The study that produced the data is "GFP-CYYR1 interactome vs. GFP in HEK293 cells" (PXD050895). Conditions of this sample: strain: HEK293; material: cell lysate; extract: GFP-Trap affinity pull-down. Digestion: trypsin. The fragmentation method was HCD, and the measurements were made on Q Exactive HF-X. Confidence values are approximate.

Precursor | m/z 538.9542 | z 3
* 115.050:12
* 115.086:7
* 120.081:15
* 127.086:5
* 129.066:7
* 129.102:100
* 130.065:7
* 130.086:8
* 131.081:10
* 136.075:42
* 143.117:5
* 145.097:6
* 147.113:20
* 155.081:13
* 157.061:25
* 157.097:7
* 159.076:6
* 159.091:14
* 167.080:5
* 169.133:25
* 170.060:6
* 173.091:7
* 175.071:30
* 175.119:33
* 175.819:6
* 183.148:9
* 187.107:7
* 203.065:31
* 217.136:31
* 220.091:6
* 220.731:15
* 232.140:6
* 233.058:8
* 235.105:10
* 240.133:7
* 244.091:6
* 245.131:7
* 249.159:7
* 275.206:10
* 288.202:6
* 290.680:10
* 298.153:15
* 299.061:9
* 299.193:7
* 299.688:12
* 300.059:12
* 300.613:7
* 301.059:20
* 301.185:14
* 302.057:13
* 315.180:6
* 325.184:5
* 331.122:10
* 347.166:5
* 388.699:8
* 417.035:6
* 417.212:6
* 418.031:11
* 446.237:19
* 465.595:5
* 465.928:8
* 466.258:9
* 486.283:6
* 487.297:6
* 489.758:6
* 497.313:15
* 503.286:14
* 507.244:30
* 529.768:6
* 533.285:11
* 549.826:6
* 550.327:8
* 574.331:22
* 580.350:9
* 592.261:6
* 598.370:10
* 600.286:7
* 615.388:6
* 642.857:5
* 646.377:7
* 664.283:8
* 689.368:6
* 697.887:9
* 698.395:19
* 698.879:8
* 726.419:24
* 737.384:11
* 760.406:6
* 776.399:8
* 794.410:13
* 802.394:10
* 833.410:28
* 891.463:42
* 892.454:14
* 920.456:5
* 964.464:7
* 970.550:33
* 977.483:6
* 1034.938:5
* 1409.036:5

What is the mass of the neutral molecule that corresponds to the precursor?
1613.841 Da = 3 × (m/z − 1.00728).

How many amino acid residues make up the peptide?
It has 13 residues.

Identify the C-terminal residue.
Lysine [K].

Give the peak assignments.
| m/z | ion |
|---|---|
| 147.113 | y1 |
| 275.206 | y2 |
| 533.285 | y4 |
| 646.377 | y5 |
| 760.406 | y6 |
| 970.550 | y8 |
| 549.826 | y9 2+ |
| 642.857 | y10 2+ |
| 203.065 | b2 |
| 331.122 | b3 |
| 129.102 | y1-H2O |
| 130.086 | y1-NH3 |
| 315.180 | y5-NH3 2+ |
| 697.887 | y11-H2O 2+ |
| 175.071 | a2 |
| 159.091 | W immonium |
| 550.327 | y9 2+ iso1 |

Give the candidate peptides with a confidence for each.
1. SDQWKPLNLEEKK (99%)

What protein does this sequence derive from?
Eukaryotic translation initiation factor 4 gamma 1 (EIF4G1, Q04637), residues 598 to 610.

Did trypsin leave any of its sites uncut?
Yes, 1; the enzyme did not cut after K12.

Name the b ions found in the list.
b2 and b3.

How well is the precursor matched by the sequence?
The calculated m/z equals 538.9544; accordingly, the error equals -0.3 ppm.